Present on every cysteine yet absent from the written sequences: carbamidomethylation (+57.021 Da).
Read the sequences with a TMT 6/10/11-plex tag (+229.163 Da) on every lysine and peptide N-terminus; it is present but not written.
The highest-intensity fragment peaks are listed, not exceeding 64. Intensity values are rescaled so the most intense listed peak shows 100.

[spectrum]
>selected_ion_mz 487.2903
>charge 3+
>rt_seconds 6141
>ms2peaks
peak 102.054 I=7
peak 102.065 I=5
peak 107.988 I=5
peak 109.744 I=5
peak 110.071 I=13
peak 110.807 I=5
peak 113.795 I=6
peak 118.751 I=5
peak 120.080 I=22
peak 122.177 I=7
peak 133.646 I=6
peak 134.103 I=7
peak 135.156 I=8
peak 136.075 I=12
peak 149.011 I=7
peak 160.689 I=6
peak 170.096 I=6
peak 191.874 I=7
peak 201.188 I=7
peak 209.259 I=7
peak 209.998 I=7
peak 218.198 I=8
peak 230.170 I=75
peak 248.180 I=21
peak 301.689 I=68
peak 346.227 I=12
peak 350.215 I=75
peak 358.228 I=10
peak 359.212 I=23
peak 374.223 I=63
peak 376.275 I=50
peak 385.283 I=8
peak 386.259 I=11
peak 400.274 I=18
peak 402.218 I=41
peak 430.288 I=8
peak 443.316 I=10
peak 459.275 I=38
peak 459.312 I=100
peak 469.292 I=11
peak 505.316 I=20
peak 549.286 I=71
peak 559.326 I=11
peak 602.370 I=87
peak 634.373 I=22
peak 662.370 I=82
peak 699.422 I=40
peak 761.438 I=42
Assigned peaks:
376.275,y1 +K
505.316,y2 +E
602.370,y3 +P
301.689,y3++
699.422,y4 +P
350.215,y4++
402.218,b2 +GD
549.286,b3 +F
662.370,b4 +L
761.438,b5 +V
374.223,a2
634.373,a4
102.054,immonium E
120.080,immonium F
230.170,cleaved tag
Peptide candidates:
1. GDFLVPPEK, probability 0.99
Monoisotopic mass: 1458.8488 Da
Precursor mass error: +0.2 ppm
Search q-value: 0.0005
Taxon: Felis catus
Precursor neutral mass: 1458.849 Da

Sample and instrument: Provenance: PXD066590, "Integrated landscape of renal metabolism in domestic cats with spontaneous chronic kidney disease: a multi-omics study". Species sampled: Felis catus. Recorded for this sample: material: kidney medulla. Enzyme used for proteolysis: trypsin. Which instrument? Orbitrap Fusion Lumos.